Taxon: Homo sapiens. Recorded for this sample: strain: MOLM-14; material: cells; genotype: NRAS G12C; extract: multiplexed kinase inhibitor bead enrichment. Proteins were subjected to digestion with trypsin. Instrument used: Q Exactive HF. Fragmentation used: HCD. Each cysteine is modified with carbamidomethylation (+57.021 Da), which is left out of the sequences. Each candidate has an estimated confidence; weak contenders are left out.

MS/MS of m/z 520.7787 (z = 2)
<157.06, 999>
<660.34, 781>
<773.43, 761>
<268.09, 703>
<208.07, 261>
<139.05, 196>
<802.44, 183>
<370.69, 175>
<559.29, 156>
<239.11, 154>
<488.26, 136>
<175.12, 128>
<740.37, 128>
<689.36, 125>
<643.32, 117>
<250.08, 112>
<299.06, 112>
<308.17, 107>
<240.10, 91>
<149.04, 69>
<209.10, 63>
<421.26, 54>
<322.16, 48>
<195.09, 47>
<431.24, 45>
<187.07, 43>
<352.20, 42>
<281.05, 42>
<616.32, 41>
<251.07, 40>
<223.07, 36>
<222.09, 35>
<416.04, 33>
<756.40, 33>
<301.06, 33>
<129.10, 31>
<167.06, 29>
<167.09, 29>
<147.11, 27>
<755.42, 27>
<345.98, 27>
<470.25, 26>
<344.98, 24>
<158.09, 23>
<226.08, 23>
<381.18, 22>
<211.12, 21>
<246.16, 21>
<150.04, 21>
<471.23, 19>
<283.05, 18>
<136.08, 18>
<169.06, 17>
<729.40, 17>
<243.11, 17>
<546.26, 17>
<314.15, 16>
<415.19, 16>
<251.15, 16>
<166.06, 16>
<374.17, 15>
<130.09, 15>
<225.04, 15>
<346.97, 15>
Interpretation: THLGIEQSR
Match probability: 55%
Other contenders: none in contention
What each peak is: 802.44: y7; 239.11: b2; 175.12: y1; 689.36: y6; 352.20: b3; 470.25: y8^2+; 158.09: y1-17; 211.12: a2